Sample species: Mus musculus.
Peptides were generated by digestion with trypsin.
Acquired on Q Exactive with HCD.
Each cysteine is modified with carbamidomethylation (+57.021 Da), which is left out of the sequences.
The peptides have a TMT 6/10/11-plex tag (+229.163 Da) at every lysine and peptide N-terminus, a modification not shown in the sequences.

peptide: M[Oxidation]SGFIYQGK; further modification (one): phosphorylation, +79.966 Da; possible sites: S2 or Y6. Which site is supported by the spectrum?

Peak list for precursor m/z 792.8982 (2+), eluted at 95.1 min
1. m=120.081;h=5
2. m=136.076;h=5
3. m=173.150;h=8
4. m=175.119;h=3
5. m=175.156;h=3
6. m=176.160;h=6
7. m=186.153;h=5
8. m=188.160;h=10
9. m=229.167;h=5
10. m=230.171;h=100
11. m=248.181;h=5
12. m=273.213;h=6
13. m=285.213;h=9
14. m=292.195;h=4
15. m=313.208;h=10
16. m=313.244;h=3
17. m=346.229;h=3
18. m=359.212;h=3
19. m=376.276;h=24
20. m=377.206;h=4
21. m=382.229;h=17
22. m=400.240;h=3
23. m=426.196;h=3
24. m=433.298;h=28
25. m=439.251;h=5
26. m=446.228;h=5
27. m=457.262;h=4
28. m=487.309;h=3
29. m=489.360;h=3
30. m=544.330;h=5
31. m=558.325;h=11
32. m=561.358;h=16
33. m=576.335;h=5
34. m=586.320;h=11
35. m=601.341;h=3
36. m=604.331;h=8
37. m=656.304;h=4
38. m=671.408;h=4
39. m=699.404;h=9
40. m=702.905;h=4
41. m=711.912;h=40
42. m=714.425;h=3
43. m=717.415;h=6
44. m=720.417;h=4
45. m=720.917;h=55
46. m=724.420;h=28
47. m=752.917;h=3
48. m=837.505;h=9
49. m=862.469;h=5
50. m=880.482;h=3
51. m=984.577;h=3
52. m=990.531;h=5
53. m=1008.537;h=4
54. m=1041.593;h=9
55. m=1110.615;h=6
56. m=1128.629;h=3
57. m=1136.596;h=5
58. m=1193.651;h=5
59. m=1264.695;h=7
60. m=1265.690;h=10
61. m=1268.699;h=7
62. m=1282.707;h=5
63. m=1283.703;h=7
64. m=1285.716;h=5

Ion(s) y4+ at 724.420, y5+ at 837.505 and y7+ at 1041.593: match for S2, no match for Y6. The site turns out to be S2: M[Oxidation]S[Phospho]GFIYQGK.

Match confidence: high, 99%
Labelled peaks: 376.276 [y1+ +K] | 433.298 [y2+ +G] | 561.358 [y3+ +Q] | 724.420 [y4+ +Y] | 837.505 [y5+ +I] | 984.577 [y6+ +F] | 1041.593 [y7+ +G] | 377.206 [b1+ +M[Oxidation]] | 544.330 [y3-NH3+] | 1110.615 [y8-H3PO4+] | 446.228 [b2-H3PO4+] | 120.081 [immonium F] | 136.076 [immonium Y] | 230.171 [cleaved tag]